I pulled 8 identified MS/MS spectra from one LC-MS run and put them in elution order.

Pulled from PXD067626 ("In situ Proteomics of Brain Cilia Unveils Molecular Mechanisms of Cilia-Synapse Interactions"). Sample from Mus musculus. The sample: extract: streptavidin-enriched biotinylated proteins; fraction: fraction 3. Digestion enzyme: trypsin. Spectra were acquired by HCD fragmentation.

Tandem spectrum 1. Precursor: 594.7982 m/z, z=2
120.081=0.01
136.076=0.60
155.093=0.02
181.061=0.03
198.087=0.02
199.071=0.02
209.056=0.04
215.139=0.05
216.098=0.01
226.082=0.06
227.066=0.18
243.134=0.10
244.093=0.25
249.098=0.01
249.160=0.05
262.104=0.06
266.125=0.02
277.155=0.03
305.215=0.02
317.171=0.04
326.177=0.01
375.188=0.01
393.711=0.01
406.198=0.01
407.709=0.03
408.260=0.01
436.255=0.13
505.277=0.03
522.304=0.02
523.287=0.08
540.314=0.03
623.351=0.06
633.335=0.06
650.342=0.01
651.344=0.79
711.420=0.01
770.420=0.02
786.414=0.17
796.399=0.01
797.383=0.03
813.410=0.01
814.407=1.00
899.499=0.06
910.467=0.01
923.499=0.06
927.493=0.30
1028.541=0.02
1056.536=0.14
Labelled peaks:
imm Y: 136.076
internal SQ-18: 198.087
internal LE-28: 215.139
internal SQ: 216.098
internal LE: 243.134
y2-18: 244.093
internal YL-28: 249.160
y2: 262.104
internal YL: 277.155
tag ion: 305.215
y3: 375.188
internal YLE: 406.198
a1: 408.260
b1: 436.255
b2-18: 505.277
b2: 523.287
a3: 623.351
b3-18: 633.335
b3: 651.344
a4: 786.414
b4-18: 796.399
b4-17: 797.383
b4: 814.407
a5: 899.499
b5-17: 910.467
b5: 927.493
a6: 1028.541
b6: 1056.536
Rank 1: (tmtpro)-MSQYLEN
Certainty: 99%
Monoisotopic mass: 1187.5817 Da; Species: Mus musculus

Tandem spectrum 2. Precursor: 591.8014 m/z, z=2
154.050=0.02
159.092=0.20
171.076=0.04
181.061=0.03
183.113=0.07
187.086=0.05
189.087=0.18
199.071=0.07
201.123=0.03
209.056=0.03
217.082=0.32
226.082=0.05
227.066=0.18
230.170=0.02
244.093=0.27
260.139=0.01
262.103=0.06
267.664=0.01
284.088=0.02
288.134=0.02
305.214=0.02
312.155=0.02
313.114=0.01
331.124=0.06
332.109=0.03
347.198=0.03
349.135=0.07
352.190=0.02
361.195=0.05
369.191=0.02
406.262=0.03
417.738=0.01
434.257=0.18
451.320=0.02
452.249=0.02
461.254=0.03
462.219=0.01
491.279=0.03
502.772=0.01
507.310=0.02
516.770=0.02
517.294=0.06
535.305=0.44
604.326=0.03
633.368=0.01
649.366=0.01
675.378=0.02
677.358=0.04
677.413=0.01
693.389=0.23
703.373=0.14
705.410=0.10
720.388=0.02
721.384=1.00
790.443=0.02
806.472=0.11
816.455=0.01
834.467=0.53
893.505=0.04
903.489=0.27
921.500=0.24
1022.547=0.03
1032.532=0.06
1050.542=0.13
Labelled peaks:
imm W: 159.092
internal LS-18: 183.113
internal SE-28: 189.087
internal SE-18: 199.071
internal LS: 201.123
internal SE: 217.082
y2-18: 244.093
internal TW-28: 260.139
y2: 262.103
internal TW: 288.134
tag ion: 305.214
y3-18: 331.124
y3-17: 332.109
y3: 349.135
a1: 406.262
b1: 434.257
y4: 462.219
a2: 507.310
b2-18: 517.294
b2: 535.305
a3: 693.389
b3-18: 703.373
b3: 721.384
a4: 806.472
b4-18: 816.455
b4: 834.467
a5: 893.505
b5-18: 903.489
b5: 921.500
a6: 1022.547
b6-18: 1032.532
b6: 1050.542
Rank 1: (tmtpro)-ETWLSEN
Certainty: 99%
Monoisotopic mass: 1181.5889 Da

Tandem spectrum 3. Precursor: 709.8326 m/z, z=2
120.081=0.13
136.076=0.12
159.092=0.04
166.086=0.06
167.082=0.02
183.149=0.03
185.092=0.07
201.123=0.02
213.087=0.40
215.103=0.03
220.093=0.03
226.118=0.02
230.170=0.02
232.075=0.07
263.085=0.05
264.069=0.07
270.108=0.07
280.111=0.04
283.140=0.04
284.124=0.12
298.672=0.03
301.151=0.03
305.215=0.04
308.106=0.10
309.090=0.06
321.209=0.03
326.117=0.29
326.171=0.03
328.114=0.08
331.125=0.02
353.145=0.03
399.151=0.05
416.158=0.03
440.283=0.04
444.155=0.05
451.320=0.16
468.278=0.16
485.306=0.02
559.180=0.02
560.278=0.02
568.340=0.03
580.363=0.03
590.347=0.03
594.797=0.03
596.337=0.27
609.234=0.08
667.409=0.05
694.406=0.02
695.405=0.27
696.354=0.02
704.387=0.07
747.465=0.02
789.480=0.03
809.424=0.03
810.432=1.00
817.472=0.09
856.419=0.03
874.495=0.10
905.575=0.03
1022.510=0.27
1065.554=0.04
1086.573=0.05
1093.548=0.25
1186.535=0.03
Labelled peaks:
imm F: 120.081
imm Y: 136.076
y1: 166.086
internal DP-28: 185.092
internal DP: 213.087
internal VD: 215.103
internal AC(cam): 232.075
internal PDA: 284.124
tag ion: 305.215
y2-18: 308.106
y2: 326.117
internal DPD: 328.114
internal DPDA: 399.151
a1: 440.283
internal PDAC(cam): 444.155
b1: 468.278
a2: 568.340
b2: 596.337
y5: 609.234
a3: 667.409
b3: 695.405
b4: 810.432
b6: 1022.510
a7: 1065.554
b7: 1093.548
Rank 1: (tmtpro)-YQVDPDAC(cam)F
Certainty: 99%
Monoisotopic mass: 1417.6509 Da; Species: Mus musculus

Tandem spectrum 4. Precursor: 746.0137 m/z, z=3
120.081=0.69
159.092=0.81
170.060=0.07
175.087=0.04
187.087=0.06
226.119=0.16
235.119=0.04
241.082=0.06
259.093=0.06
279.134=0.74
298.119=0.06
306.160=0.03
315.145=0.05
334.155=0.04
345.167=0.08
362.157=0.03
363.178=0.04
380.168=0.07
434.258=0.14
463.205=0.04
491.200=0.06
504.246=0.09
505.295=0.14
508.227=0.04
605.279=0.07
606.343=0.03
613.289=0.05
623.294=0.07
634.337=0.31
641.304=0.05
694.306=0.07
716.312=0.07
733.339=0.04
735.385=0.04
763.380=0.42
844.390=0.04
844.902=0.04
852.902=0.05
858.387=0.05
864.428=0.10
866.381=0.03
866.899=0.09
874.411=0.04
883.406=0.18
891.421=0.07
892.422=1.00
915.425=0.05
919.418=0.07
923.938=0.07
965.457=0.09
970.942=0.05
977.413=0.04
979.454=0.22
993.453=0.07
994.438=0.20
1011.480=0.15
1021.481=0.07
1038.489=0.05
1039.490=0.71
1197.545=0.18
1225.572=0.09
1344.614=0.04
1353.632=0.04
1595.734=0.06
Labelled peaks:
imm F: 120.081
imm W: 159.092
internal PQ: 226.119
internal HP: 235.119
internal EE-18: 241.082
internal EE: 259.093
y2: 279.134
internal FW-28: 306.160
internal WQ: 315.145
internal FW: 334.155
internal QHP: 363.178
internal NQH: 380.168
b1: 434.258
y4: 504.246
b2: 505.295
internal QNQH: 508.227
a3: 606.343
b3: 634.337
y5: 641.304
a4: 735.385
b4: 763.380
b11-17^2: 858.387
a5: 864.428
y13^2: 866.381
b11^2: 866.899
b5-18: 874.411
y7: 883.406
b5: 892.422
b12^2: 915.425
b13-17^2: 970.942
b13^2: 979.454
y8-17: 994.438
b6-18: 1021.481
b6: 1039.490
y9: 1197.545
b7: 1225.572
y10: 1344.614
b8: 1353.632
b10: 1595.734
Rank 1: (tmtpro)-EAEEEFWQNQHPQPY
Certainty: 99%
Monoisotopic mass: 2235.0194 Da; Species: Mus musculus

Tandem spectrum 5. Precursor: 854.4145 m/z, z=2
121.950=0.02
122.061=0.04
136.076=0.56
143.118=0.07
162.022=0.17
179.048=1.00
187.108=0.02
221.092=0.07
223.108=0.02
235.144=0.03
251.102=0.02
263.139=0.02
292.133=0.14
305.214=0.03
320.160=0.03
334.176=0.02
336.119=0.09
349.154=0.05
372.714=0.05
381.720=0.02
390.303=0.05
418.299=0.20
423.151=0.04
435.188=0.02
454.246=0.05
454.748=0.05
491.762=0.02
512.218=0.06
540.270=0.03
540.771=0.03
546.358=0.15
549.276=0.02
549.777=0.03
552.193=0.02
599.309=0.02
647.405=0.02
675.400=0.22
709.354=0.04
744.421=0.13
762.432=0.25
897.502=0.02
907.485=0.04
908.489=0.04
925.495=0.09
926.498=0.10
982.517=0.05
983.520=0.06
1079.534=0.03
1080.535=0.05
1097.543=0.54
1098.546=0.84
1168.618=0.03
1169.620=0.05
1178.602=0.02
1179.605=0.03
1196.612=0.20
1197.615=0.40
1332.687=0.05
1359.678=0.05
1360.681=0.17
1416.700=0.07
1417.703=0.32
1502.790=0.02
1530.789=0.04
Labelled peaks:
imm Y: 136.076
y1: 179.048
internal YG: 221.092
internal SY-28: 223.108
internal VY-28: 235.144
internal SY: 251.102
internal VY: 263.139
y2: 292.133
tag ion: 305.214
internal VYG: 320.160
internal YGI: 334.176
internal YGD: 336.119
y3: 349.154
a1: 390.303
b1: 418.299
internal SYGD: 423.151
internal YGDV: 435.188
y4: 512.218
b2: 546.358
a3: 647.405
b3: 675.400
b4-18: 744.421
b4: 762.432
a5: 897.502
b5-18: 907.485
b5-18+i: 908.489
b5: 925.495
b5+i: 926.498
b6: 982.517
b6+i: 983.520
b7-18: 1079.534
b7: 1097.543
a8: 1168.618
b8-18: 1178.602
b8: 1196.612
b9: 1359.678
b10: 1416.700
Rank 1: (tmtpro)-IQESYGDVYGIC(cam)
Certainty: 99%
Monoisotopic mass: 1706.8146 Da; Species: Mus musculus

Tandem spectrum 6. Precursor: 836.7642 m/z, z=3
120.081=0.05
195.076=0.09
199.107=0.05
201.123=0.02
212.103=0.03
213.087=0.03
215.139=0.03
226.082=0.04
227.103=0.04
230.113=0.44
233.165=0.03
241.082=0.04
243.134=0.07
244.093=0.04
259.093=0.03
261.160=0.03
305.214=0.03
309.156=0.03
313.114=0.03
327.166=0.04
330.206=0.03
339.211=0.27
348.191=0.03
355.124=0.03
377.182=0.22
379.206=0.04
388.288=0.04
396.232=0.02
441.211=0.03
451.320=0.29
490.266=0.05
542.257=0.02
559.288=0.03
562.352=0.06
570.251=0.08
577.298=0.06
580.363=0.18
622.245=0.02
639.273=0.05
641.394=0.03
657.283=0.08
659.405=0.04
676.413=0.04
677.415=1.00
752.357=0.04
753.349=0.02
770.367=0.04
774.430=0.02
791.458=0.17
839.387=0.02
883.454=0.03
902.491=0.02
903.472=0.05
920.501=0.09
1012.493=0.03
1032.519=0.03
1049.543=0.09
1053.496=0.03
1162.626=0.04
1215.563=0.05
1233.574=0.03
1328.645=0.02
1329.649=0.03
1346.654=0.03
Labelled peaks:
imm F: 120.081
internal PT: 199.107
internal LS: 201.123
b2-18: 212.103
b2-17: 213.087
internal LE-28: 215.139
internal NE-18: 226.082
internal PE: 227.103
b2: 230.113
internal FL-28: 233.165
internal EE-18: 241.082
internal LE: 243.134
internal NE: 244.093
internal EE: 259.093
internal FL: 261.160
tag ion: 305.214
internal PTQ-18: 309.156
internal PTQ: 327.166
y3-18^2: 330.206
y3^2: 339.211
internal FLS: 348.191
b3: 377.182
y4^2: 396.232
internal PTQN: 441.211
y1: 451.320
b4: 490.266
b5-18: 559.288
y2-18: 562.352
internal PTQNE: 570.251
b5: 577.298
y2: 580.363
internal PTQNES: 657.283
y3-18: 659.405
y3: 677.415
y4-17: 774.430
y4: 791.458
y5-18: 902.491
y5: 920.501
y6-17: 1032.519
y6: 1049.543
y7: 1162.626
b11-18: 1215.563
b11: 1233.574
b12-18: 1328.645
b12-18+i: 1329.649
b12: 1346.654
Rank 1: TQFLSPTQNESLLEENPEK(tmtpro)
Certainty: 99%
Monoisotopic mass: 2507.2716 Da; Species: Mus musculus

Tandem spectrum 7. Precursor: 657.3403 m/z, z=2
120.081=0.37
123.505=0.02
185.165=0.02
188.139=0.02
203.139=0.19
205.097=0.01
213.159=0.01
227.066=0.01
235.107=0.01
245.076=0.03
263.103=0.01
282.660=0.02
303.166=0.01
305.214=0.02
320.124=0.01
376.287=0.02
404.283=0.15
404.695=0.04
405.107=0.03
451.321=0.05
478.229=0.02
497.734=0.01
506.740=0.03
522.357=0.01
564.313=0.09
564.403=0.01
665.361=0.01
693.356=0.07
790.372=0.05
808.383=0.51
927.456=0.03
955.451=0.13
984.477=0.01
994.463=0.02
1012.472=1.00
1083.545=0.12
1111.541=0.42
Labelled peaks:
imm F: 120.081
internal VI-28: 185.165
y2: 203.139
internal FG: 205.097
internal VI: 213.159
internal ED-18: 227.066
internal DF-28: 235.107
internal ED: 245.076
internal DF: 263.103
tag ion: 305.214
internal DFG: 320.124
a1: 376.287
b1: 404.283
internal C(cam)ED: 405.107
b2: 564.313
a3: 665.361
b3: 693.356
b4-18: 790.372
b4: 808.383
a5: 927.456
b5: 955.451
a6: 984.477
b6-18: 994.463
b6: 1012.472
a7: 1083.545
b7: 1111.541
Rank 1: (tmtpro)-VC(cam)EDFGVIA
Certainty: 99%
Monoisotopic mass: 1312.6658 Da

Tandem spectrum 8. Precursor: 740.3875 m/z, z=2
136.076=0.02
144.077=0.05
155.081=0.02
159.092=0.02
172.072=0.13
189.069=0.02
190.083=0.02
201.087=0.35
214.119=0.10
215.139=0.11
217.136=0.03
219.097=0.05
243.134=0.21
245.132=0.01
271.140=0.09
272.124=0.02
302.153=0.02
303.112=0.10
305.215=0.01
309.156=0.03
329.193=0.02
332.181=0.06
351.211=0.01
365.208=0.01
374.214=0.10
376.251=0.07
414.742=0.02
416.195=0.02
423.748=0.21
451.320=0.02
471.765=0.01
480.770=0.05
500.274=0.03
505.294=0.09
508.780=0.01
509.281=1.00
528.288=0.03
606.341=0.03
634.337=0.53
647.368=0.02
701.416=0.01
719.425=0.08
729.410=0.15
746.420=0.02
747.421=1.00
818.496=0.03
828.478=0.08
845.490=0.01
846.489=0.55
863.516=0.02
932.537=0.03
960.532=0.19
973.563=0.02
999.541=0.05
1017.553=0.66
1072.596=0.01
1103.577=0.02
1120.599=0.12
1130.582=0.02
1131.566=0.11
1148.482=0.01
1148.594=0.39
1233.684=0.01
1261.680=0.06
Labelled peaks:
internal NG-28: 144.077
internal NG: 172.072
internal GM: 189.069
y2-18: 201.087
internal VN: 214.119
internal EI-28: 215.139
internal MI-28: 217.136
y2: 219.097
internal EI: 243.134
internal MI: 245.132
internal VNG: 271.140
internal GMI: 302.153
internal NGM: 303.112
tag ion: 305.215
y3: 332.181
b1: 376.251
internal NGMI: 416.195
b2: 505.294
a3: 606.341
b3: 634.337
a4: 719.425
b4-18: 729.410
b4: 747.421
a5: 818.496
b5-18: 828.478
b5: 846.489
a6: 932.537
b6: 960.532
b7-18: 999.541
b7: 1017.553
a8: 1120.599
b8-18: 1130.582
b8-17: 1131.566
b8: 1148.594
a9: 1233.684
b9: 1261.680
Rank 1: (tmtpro)-AEEIVNGMIEA
Certainty: 99%
Monoisotopic mass: 1478.7611 Da; Species: Mus musculus